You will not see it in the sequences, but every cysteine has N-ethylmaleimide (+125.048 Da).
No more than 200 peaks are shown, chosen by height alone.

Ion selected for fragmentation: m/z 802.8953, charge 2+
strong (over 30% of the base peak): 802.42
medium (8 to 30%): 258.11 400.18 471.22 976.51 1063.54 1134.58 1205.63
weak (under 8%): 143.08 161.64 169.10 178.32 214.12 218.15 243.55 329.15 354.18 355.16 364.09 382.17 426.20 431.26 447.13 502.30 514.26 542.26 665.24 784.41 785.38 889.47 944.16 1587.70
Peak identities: 143.08 [b2], 214.12 [b3], 218.15 [y2], 258.11 [internal AAD], 329.15 [b4], 382.17 [b5-H2O], 400.18 [b5], 431.26 [y5], 471.22 [b6], 502.30 [y6], 514.26 [a7], 542.26 [b7], 889.47 [y11], 976.51 [y12], 1063.54 [y13], 1134.58 [y14], 1205.63 [y15]
Best match: AAADAAASSSSAAAAAAAAK - 99%
Formula: C64H109N21O27 | Calculated monoisotopic mass: 1603.7802 Da | Explained intensity: 48% | Cleavages seen: 11 of 19 | Neutral mass: 1603.776 Da

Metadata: Organisms in this study: Yarrowia lipolytica and Rhodotorula toruloides. For digestion, trypsin was used. Ions fragmented via HCD.